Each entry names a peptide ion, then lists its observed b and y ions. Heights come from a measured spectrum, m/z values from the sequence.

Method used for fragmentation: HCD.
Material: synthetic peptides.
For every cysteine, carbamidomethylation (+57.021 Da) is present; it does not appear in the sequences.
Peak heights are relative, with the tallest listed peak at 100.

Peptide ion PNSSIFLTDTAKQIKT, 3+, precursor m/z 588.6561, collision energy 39
120.066 29 y1+
212.103 100 b2+
248.160 43 y2+
299.135 75 b3+
344.721 3 y6++
361.245 7 y3+
386.167 45 b4+
395.245 4 y7++
452.759 5 y8++
489.303 16 y4+
499.251 42 b5+
617.398 16 y5+
633.359 3 y11++
646.320 40 b6+
688.435 12 y6+
759.404 16 b7+
789.483 15 y7+
904.510 16 y8+
975.478 3 b9+
1005.557 24 y9+
1118.642 11 y10+
1265.710 6 y11+

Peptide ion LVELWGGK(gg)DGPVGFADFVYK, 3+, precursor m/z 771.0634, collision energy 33
147.113 28 y1+
213.160 100 b2+
310.176 59 y2+
342.202 95 b3+
409.245 13 y3+
455.286 26 b4+
556.313 32 y4+
571.798 7 y10++
641.366 15 b5+
671.340 24 y5+
742.377 40 y6+
778.891 8 y13++
807.402 13 y14++
835.912 22 y15++
889.445 26 y7+
928.952 28 y16++
946.467 97 y8+
1045.535 16 y9+
1112.573 7 b9+
1142.588 29 y10+
1199.609 48 y11+
1314.636 36 y12+

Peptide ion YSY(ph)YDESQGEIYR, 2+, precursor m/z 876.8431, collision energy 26
175.119 23 y1+
251.103 25 b2+
338.182 45 y2+
451.266 31 y3+
494.132 5 b3+
580.309 8 y4+
637.330 74 y5+
657.196 31 b4+
751.795 100 y11++
765.389 32 y6+
772.223 15 b5+
795.311 23 y12++
852.421 61 y7+
901.265 6 b6+
981.464 32 y8+
1096.491 68 y9+

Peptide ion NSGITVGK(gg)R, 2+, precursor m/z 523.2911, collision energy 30
175.119 6 y1+
202.082 39 b2+
259.104 33 b3+
372.188 12 b4+
394.243 2 y6++
417.257 2 y2+
466.270 10 y8++
473.235 4 b5+
474.278 35 y3+
573.347 22 y4+
674.394 100 y5+
787.478 15 y6+
844.500 36 y7+
931.532 3 y8+